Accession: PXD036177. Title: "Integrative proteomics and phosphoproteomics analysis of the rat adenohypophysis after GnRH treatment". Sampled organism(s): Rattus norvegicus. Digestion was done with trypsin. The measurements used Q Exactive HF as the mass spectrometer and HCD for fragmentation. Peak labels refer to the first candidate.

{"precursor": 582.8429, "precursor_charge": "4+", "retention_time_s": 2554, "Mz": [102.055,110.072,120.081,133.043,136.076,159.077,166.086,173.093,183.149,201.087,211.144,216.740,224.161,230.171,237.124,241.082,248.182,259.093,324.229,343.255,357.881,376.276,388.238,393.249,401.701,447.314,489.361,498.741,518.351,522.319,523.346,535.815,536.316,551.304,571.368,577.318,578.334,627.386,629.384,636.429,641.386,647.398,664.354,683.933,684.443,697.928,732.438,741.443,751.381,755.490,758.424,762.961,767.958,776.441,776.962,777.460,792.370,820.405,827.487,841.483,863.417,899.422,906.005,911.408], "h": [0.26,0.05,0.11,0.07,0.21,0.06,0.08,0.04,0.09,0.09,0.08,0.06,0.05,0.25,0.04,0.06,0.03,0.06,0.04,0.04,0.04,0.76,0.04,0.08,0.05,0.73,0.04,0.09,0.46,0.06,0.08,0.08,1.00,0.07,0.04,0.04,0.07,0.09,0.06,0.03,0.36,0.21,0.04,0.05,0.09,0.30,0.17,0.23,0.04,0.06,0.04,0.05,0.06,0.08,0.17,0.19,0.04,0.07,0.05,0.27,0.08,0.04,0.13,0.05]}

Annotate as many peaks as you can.
y1 (376.276); y2 (447.314); y2²⁺ (224.161); y3 (518.351); y4 (647.398); y5 (776.441); b2 (388.238); b3 (551.304); b5²⁺ (536.316); b7²⁺ (641.386); b8²⁺ (697.928); b9²⁺ (741.443); b10²⁺ (776.962); b11²⁺ (841.483); b12²⁺ (906.005); y4-H2O (629.384); y5-H2O (758.424); b9-H2O²⁺ (732.438); b10-H2O²⁺ (767.958); precursor-H2O⁴⁺ (578.334); int. SA (159.077); int. AE-CO (173.093); int. PL-CO (183.149); int. AE (201.087); int. PL (211.144); int. EE-H2O (241.082); int. EE (259.093); int. PLL (324.229); imm(E) (102.055); imm(Y) (136.076); intact tag (230.171); b10²⁺+i (777.460)

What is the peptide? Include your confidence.
* [TMT6plex]-SAYYK[TMT6plex]PLLSAEEAAK[TMT6plex] (0.99)